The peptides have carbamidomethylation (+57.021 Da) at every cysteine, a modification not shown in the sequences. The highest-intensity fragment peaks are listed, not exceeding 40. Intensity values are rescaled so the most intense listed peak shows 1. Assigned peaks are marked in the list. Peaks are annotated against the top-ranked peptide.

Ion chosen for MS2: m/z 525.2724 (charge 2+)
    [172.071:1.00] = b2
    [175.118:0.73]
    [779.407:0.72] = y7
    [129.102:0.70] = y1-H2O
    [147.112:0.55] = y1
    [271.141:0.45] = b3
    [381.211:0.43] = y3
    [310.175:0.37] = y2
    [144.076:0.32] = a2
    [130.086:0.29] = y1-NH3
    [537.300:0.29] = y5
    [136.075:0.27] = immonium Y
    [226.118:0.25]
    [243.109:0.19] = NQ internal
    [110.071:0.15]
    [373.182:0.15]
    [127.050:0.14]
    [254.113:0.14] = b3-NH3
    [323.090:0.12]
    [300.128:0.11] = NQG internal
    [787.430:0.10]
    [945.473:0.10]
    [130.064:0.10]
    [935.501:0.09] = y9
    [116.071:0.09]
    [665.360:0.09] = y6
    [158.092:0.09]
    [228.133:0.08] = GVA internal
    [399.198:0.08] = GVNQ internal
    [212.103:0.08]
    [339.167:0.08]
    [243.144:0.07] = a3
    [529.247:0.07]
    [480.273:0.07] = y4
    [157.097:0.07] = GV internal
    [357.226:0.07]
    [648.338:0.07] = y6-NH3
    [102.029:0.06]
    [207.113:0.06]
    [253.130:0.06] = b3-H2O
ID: NGVNQGVAYK, probability 0.99
Modifications: none
Formula: C45H72N14O15
Monoisotopic mass: 1048.5302 Da
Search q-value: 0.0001
Measured neutral mass: 1048.530 Da
Residues whose order the peaks leave open: none

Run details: This sample is of Homo sapiens origin. Experimental condition: strain: peripheral blood mononuclear cells; material: whole cell lysate; extract: affinity pull-down on immobilised UNC0965 (biotinylated UNC0638). Enzyme: trypsin. Instrument: Q Exactive. Multiply charged fragments may be listed at their singly charged m/z, since the data were charge-deconvoluted.